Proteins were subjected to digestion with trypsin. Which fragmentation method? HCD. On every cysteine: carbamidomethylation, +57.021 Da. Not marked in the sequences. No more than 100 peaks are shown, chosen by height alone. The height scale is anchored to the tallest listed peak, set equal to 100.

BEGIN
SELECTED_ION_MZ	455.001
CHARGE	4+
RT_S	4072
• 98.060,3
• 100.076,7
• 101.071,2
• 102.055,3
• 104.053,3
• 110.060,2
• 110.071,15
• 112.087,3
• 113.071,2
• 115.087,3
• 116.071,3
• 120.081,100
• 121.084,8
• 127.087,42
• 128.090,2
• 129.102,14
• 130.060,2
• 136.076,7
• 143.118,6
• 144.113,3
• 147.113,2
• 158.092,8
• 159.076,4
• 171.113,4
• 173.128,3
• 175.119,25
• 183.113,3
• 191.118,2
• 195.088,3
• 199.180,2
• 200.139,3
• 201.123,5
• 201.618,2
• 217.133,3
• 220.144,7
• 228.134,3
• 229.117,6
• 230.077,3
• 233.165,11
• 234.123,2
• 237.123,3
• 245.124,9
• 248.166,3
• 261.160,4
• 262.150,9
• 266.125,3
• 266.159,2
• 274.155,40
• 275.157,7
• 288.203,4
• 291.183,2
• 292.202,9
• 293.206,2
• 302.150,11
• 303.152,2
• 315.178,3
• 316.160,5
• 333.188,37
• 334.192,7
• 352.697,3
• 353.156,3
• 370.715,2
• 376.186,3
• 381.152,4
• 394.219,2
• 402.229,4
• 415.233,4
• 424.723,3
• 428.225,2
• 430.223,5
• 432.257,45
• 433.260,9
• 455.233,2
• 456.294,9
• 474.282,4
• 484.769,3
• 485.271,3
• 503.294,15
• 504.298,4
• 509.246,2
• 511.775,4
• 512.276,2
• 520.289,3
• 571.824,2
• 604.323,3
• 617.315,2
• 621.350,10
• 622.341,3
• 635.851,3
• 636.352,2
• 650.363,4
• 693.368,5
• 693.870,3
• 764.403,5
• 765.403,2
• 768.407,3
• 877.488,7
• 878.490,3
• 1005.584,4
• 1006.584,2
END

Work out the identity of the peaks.
y1 at 175.119, y2 at 262.150, y3 at 333.188, y5 at 503.294, y6 at 650.363, y7 at 764.403, y8 at 877.488, y9 at 1005.584, y10(2+) at 571.824, y12(2+) at 635.851, b3 at 432.257, b12(2+) at 693.368, y1-17 at 158.092, y2-17 at 245.124, y3-18 at 315.178, y3-17 at 316.160, b2-17 at 302.150, b3-17 at 415.233, a1 at 144.113, a2 at 291.183, int AV-28 at 143.118, int AS at 159.076, int AV at 171.113, int GH at 195.088, int LN-28 at 200.139, int LD-28 at 201.123, int LN at 228.134, int LD at 229.117, int FL-28 at 233.165, int FL at 261.160, int AGH at 266.125, int HK at 266.159, int FLD at 376.186, int DAGH at 381.152, int AGHK at 394.219, Imm-H at 110.071, Imm-R-17 at 112.087, Imm-F at 120.081, Imm-F isotope at 121.084, b2-17 isotope at 303.152, y3 isotope at 334.192, b3 isotope at 433.260, y5 isotope at 504.298, y12(2+) isotope at 636.352, b12(2+) isotope at 693.870, y7 isotope at 765.403, y8 isotope at 878.490, y9 isotope at 1006.584

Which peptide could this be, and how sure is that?
(carb)-KFLDAGHKLNFAVASR (prob. 99%)

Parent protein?
Protein disulfide-isomerase A3 (PDIA3, P30101), residues 289 to 304.

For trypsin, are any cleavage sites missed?
The chain stayed uncut after K1 and K8, which makes 2.

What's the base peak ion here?
The signal at m/z 120.081 is annotated Imm-F: the immonium ion of phenylalanine.

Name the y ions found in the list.
y1, y2, y3, y5, y6, y7, y8, y9, y10 and y12.